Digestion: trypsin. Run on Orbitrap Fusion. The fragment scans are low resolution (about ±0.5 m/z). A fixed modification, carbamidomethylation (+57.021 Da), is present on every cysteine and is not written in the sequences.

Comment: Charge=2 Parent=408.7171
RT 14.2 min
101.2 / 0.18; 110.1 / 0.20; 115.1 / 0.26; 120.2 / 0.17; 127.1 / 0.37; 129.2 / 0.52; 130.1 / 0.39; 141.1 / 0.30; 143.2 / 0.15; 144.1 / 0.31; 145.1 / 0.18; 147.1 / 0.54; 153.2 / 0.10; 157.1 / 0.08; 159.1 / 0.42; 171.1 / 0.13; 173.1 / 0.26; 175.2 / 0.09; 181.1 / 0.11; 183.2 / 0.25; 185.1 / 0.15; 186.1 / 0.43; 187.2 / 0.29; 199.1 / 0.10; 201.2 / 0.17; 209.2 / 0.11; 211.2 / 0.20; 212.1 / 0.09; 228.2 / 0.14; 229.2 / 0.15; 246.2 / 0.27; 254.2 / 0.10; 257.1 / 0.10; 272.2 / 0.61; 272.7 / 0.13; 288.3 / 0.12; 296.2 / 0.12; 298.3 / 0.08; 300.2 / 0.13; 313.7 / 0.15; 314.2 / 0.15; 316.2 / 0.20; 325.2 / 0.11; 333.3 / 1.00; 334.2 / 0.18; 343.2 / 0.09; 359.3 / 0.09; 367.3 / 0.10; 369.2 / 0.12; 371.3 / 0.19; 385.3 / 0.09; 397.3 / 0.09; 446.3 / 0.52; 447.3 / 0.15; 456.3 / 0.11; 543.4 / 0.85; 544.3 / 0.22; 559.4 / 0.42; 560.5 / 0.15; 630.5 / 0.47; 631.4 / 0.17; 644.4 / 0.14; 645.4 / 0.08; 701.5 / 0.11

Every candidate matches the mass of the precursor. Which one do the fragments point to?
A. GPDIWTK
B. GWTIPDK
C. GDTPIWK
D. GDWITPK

C, that is, GDTPIWK.

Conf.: 99%
Labelled peaks:
147.1,y1
333.3,y2
446.3,y3
543.4,y4
272.2,y4++
644.4,y5
173.1,b2
371.3,b4
129.2,y1-H2O
316.2,y2-NH3
246.2,a3
159.1,W immonium
447.3,y3 isotope
544.3,y4 isotope